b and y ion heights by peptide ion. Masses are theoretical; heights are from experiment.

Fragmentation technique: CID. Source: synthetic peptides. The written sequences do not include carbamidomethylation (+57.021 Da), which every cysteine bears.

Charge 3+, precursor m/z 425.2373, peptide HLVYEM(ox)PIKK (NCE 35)
- 126.079/1 b2++
- 138.108/1 y2++
- 147.113/5 y1
- 243.176/15 y4++
- 251.150/22 b2
- 257.145/3 b4++
- 275.208/10 y2
- 316.694/29 y5++
- 321.666/7 b5++
- 350.219/20 b3
- 381.215/6 y6++
- 388.292/6 y3
- 395.184/23 b6++
- 443.710/1 b7++
- 462.747/7 y7++
- 485.345/100 y4
- 500.252/3 b8++
- 512.281/38 y8++
- 513.282/42 b4
- 564.299/3 b9++
- 568.823/28 y9++
- 632.380/8 y5
- 642.325/48 b5
- 761.423/3 y6
- 789.360/10 b6
- 886.413/1 b7
- 924.486/1 y7
- 999.497/3 b8
- 1023.554/1 y8

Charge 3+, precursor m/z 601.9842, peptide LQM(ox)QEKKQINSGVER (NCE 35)
- 175.119/2 y1
- 202.119/1 y3++
- 242.150/16 b2
- 274.145/1 y5++
- 304.162/2 y2
- 331.167/1 y6++
- 387.694/1 b6++
- 387.709/1 y7++
- 389.185/2 b3
- 403.230/2 y3
- 451.738/8 y8++
- 451.742/8 b7++
- 460.251/12 y4
- 515.771/27 b8++
- 515.786/27 y9++
- 517.244/5 b4
- 547.283/23 y5
- 572.313/25 b9++
- 579.833/31 y10++
- 629.335/7 b10++
- 644.354/8 y11++
- 646.286/7 b5
- 661.326/48 y6
- 672.851/2 b11++
- 701.361/2 b12++
- 708.384/12 y12++
- 750.896/12 b13++
- 774.381/29 b6
- 774.410/29 y7
- 781.901/100 y13++
- 815.417/9 b14++
- 845.931/3 y14++
- 902.469/21 y8
- 902.476/21 b7
- 1030.535/2 b8
- 1030.564/2 y9
- 1143.619/1 b9
- 1158.659/1 y10
- 1287.702/1 y11

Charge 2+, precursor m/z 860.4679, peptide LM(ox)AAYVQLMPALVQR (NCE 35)
- 261.127/1 b2
- 303.178/3 y2
- 332.164/2 b3
- 402.246/7 y3
- 403.201/5 b4
- 464.276/1 y8++
- 515.330/3 y4
- 528.305/1 y9++
- 566.264/7 b5
- 586.367/3 y5
- 659.371/1 y11++
- 665.333/12 b6
- 683.420/100 y6
- 730.408/2 y13++
- 793.391/9 b7
- 803.926/3 y14++
- 814.460/45 y7
- 906.475/22 b8
- 927.544/19 y8
- 1037.516/55 b9
- 1055.603/34 y9
- 1134.569/1 b10
- 1154.671/19 y10
- 1205.606/2 b11
- 1317.735/12 y11
- 1318.690/12 b12
- 1388.772/3 y12
- 1417.758/4 b13
- 1459.809/6 y13
- 1545.817/2 b14

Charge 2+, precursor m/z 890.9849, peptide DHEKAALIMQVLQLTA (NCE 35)
- 253.093/1 b2
- 304.187/1 y3
- 382.136/4 b3
- 432.245/4 y4
- 505.260/1 b9++
- 510.231/3 b4
- 545.329/5 y5
- 569.290/3 b10++
- 581.268/4 b5
- 618.824/7 b11++
- 644.398/3 y6
- 652.305/12 b6
- 675.366/12 b12++
- 700.421/1 y13++
- 739.395/62 b13++
- 764.942/3 y14++
- 765.389/26 b7
- 772.456/11 y7
- 795.937/49 b14++
- 833.471/11 y15++
- 846.461/100 b15++
- 878.473/43 b8
- 903.497/14 y8
- 1009.514/21 b9
- 1016.581/6 y9
- 1129.665/3 y10
- 1137.572/11 b10
- 1200.702/1 y11
- 1236.641/18 b11
- 1271.739/1 y12
- 1349.725/16 b12
- 1399.834/1 y13
- 1477.783/4 b13
- 1528.877/2 y14
- 1590.867/1 b14

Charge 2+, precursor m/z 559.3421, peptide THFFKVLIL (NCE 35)
- 239.114/39 b2
- 245.186/9 y2
- 267.129/1 b4++
- 293.220/1 y5++
- 331.176/1 b5++
- 358.270/1 y3
- 366.755/1 y6++
- 380.711/1 b6++
- 386.182/21 b3
- 437.253/16 b7++
- 440.289/1 y7++
- 457.338/3 y4
- 493.795/100 b8++
- 508.818/16 y8++
- 533.251/25 b4
- 585.433/4 y5
- 661.346/5 b5
- 732.502/18 y6
- 760.414/8 b6
- 873.498/21 b7
- 879.570/58 y7
- 986.582/7 b8
- 1016.629/1 y8